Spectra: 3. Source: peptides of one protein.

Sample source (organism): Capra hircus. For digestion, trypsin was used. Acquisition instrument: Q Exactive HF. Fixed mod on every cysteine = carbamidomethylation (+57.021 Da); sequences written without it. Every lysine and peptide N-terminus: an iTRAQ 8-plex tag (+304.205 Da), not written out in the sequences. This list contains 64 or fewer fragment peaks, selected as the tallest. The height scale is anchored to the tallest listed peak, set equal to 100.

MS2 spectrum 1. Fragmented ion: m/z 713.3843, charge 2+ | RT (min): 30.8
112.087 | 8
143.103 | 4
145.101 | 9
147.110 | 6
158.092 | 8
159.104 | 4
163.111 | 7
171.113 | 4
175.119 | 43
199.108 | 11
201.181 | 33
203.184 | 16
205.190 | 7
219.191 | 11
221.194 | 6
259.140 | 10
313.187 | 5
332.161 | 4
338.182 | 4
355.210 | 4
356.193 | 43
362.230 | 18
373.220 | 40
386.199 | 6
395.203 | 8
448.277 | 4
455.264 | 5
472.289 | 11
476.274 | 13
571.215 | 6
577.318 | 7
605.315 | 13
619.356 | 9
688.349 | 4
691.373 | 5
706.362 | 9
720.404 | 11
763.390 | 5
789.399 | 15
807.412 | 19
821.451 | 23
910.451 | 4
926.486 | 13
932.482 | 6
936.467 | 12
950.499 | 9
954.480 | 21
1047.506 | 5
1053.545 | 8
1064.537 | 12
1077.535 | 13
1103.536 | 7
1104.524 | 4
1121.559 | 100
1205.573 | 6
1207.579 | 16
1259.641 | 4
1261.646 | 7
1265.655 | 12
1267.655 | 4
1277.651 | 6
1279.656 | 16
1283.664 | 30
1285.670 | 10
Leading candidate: GNETTFVPTR, confident, 99%
Fragment annotation: 175.119 (y1) | 356.193 (y3-NH3) | 373.220 (y3) | 821.451 (y7) | 954.480 (b6) | 807.412 (b5) | 362.230 (b1) | 789.399 (b5-H2O) | 926.486 (a6) | 476.274 (b2) | 605.315 (b3) | 1064.537 (y9) | 936.467 (b6-H2O) | 472.289 (y4) | 199.108 (internal-PT) | 720.404 (y6) | 259.140 (y2-NH3) | 619.356 (y5) | 950.499 (y8) | 706.362 (b4) | 1053.545 (b7) | 158.092 (y1-NH3) | 112.087 (imm(R-NH3)) | 577.318 (a3) | 932.482 (y8-H2O) | 1047.506 (y9-NH3) | 455.264 (y4-NH3) | 171.113 (internal-PT-CO) | 355.210 (y3-H2O) | 448.277 (a2) | 688.349 (b4-H2O)

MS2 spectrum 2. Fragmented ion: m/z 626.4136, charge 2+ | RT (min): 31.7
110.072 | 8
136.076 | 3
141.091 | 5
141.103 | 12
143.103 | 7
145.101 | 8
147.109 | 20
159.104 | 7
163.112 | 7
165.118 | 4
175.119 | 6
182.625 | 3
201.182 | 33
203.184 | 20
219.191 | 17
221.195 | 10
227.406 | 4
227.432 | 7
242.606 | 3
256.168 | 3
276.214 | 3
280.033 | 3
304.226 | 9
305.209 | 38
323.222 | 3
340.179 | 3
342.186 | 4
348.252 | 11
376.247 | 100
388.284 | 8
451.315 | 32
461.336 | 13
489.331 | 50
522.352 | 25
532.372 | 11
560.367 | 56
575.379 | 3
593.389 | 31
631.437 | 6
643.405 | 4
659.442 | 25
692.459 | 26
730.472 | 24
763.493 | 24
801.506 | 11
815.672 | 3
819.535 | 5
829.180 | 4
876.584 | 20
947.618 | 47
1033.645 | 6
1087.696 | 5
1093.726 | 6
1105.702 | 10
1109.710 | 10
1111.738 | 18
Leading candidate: ALAVAAK, confident, 99%
Fragment annotation: 376.247 (b1) | 560.367 (b3) | 489.331 (b2) | 305.209 (tag ion) | 451.315 (y1) | 593.389 (y3) | 692.459 (y4) | 522.352 (y2) | 659.442 (b4) | 730.472 (b5) | 763.493 (y5) | 876.584 (y6) | 461.336 (a2) | 801.506 (b6) | 348.252 (a1) | 532.372 (a3) | 631.437 (a4) | 575.379 (y3-H2O)

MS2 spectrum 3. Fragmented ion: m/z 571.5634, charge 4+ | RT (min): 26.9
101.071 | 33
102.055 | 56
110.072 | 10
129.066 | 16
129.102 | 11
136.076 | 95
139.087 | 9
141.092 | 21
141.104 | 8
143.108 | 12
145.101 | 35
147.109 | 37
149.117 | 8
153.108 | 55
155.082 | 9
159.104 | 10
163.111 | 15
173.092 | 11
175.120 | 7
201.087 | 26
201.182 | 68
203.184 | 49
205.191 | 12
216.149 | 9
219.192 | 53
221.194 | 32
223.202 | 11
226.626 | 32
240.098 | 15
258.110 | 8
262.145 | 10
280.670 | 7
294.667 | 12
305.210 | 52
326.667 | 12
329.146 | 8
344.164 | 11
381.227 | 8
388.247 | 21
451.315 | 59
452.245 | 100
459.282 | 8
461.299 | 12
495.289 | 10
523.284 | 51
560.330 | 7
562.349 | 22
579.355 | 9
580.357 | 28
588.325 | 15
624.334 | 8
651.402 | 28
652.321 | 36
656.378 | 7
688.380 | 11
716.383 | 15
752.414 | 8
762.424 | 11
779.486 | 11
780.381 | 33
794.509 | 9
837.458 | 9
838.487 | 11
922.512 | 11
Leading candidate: M[Oxidation]AEQYKEQAEK, confident, 99%
Fragment annotation: 452.245 (b1) | 136.076 (imm(Y)) | 451.315 (y1) | 102.055 (imm(E)) | 305.210 (tag ion) | 523.284 (b2) | 652.321 (b3) | 101.071 (imm(Q)) | 780.381 (b4) | 651.402 (y3) | 580.357 (y2) | 562.349 (y2-H2O) | 716.383 (b4-CH4SO) | 588.325 (b3-CH4SO) | 688.380 (b6^2+) | 762.424 (y4-NH3) | 495.289 (a2) | 459.282 (b2-CH4SO) | 624.334 (a3) | 329.146 (internal-AEQ) | 381.227 (y4-H2O^2+)

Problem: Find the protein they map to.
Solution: Myosin-11 (MYH11, A0A452E5B5).